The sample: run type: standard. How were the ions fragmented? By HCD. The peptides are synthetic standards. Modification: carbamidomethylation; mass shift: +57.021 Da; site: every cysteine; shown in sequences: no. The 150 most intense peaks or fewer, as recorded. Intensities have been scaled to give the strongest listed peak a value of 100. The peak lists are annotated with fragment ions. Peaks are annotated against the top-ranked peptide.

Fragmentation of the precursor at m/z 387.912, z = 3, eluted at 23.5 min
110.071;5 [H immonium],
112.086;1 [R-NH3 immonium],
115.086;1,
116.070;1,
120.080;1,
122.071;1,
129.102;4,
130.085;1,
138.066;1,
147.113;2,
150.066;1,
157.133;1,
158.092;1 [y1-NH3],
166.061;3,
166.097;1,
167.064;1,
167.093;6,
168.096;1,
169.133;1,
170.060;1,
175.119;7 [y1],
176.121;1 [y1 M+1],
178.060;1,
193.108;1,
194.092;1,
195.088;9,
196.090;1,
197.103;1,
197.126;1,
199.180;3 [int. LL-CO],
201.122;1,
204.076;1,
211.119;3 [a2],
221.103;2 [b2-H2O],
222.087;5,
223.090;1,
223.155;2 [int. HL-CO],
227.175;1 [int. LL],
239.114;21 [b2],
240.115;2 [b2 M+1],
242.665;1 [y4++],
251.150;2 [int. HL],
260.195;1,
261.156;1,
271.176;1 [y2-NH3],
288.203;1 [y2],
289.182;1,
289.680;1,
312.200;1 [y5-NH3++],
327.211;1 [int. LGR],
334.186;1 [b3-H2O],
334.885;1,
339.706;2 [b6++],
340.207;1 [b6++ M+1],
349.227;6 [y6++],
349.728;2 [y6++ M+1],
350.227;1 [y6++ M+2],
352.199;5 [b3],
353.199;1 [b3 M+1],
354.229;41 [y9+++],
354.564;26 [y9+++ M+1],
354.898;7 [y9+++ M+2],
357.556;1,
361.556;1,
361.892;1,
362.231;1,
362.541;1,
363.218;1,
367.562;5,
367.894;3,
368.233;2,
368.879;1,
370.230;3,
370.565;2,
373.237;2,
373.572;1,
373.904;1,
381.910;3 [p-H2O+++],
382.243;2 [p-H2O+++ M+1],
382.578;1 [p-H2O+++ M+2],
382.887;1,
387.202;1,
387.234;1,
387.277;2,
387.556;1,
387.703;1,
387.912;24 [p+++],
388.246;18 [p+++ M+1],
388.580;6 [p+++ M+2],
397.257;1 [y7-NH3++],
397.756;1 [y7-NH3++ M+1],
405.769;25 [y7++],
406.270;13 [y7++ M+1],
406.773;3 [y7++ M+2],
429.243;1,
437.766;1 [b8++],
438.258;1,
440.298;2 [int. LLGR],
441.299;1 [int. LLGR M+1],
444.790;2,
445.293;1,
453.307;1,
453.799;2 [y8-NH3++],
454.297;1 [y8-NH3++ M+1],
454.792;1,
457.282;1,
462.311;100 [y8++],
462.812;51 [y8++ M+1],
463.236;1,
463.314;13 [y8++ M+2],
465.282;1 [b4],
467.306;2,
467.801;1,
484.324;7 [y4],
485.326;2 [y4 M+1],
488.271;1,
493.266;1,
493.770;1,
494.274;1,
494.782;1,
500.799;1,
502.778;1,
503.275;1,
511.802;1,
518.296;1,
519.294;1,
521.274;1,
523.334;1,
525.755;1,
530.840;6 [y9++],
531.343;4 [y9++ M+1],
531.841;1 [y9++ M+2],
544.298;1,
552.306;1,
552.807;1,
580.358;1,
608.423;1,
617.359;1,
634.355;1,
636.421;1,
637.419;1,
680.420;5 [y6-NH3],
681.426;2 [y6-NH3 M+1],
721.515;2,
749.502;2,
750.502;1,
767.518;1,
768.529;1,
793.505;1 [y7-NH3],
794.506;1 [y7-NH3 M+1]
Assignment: THLLGRPVIR (0.99)
Mods: none | Formula: C52H92N18O12 | Cleavages seen: 7 of 9 | Measured neutral mass: 1160.714 Da | Order not shown by the fragments: G5-R6, P7-V8